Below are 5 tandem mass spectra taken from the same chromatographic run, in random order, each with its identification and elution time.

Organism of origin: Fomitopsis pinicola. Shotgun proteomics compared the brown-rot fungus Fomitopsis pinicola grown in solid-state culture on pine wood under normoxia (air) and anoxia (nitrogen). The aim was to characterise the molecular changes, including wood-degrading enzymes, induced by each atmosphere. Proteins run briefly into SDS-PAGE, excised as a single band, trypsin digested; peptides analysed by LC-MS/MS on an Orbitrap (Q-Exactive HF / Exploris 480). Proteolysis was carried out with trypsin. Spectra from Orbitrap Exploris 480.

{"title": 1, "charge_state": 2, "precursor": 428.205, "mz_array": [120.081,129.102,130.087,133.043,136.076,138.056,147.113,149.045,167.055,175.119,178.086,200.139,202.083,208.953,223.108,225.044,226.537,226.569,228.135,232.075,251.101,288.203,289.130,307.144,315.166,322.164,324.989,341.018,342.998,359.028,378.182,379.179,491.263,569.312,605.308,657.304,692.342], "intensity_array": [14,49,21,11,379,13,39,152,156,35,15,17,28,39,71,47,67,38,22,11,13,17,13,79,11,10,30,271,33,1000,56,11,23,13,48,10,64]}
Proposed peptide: YSNIAC[Carbamidomethyl]K - 0.99
Peak assignments: y1-H2O 129.102 | y1-NH3 130.087 | C(cam) immonium 133.043 | Y immonium 136.076 | y1 147.113 | a2 223.108 | b2 251.101 | y2 307.144 | internal SNI 315.166 | y3 378.182 | y4 491.263 | y5 605.308 | y6 692.342
Elution time: 13.1 minutes

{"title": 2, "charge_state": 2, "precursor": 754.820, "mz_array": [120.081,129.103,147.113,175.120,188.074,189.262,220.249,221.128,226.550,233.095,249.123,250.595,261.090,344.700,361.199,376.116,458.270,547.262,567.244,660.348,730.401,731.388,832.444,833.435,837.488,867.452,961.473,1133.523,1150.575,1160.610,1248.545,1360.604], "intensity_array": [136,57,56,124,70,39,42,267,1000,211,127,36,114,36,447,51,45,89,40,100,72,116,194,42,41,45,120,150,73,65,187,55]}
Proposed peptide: MEDGDEAALTDWR - 0.99
Peak assignments: y1 175.120 | a2 233.095 | b2 261.090 | y2 361.199 | b3 376.116 | y7 832.444 | y8 961.473 | y10 1133.523 | y11 1248.545
Elution time: 60.0 minutes

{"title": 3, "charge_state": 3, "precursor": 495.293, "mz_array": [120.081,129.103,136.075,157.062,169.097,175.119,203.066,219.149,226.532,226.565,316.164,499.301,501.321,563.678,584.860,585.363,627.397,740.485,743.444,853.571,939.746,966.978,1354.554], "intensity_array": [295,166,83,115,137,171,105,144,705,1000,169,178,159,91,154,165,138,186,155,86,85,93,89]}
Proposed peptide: SDLPAFLIKPVQR - 0.99
Peak assignments: F immonium 120.081 | y1 175.119 | b2 203.066 | internal PAF 316.164 | y4 499.301 | y10 2+ 584.860 | y10 2+ M+1 585.363 | y5 627.397 | y6 740.485 | y7 853.571
Elution time: 64.4 minutes

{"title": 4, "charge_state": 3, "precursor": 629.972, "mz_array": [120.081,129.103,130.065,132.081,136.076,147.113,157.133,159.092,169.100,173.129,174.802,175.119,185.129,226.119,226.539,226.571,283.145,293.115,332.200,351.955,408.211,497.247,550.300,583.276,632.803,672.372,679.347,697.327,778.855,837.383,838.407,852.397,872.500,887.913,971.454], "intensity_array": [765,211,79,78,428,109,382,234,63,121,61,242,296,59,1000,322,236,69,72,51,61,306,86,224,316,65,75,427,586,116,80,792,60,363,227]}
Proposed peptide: LAFYEVGDRPYWSER - 0.99
Peak assignments: F immonium 120.081 | Y immonium 136.076 | a2 157.133 | W immonium 159.092 | y1 175.119 | b2 185.129 | internal YE 293.115 | b3 332.200 | y7 2+ 497.247 | y9 2+ 583.276 | y10 2+ 632.803 | y11 2+ 697.327 | y12 2+ 778.855 | y6 837.383 | y13 2+ 852.397 | y14 2+ 887.913
Elution time: 67.0 minutes

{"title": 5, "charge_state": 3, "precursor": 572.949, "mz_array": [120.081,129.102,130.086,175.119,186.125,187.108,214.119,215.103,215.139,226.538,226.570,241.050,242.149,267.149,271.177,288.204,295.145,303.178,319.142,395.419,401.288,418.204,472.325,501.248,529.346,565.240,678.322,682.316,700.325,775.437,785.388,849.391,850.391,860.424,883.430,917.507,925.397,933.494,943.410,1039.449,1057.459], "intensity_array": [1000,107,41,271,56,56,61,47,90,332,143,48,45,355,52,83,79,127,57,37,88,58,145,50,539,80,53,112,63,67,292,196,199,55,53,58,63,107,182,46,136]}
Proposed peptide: ELDRGEAGDNMGALLR - 0.99
Peak assignments: y1 175.119 | a2 215.139 | internal GAL 242.149 | y2-NH3 271.177 | y2 288.204 | y3 401.288 | y4 472.325 | y5 529.346 | b6-H2O 682.316 | b6 700.325 | y15-H2O 2+ 785.388 | b9-H2O 925.397 | b9 943.410 | b10-H2O 1039.449 | b10 1057.459
Further peaks fit a co-eluting peptide: FFGNLM[Oxidation]DAGR (2+, m/z 572.27): b2 295.145 | y3 303.178 | y4 418.204 | y5 565.240 | y6 678.322 | y8 849.391
Elution time: 49.5 minutes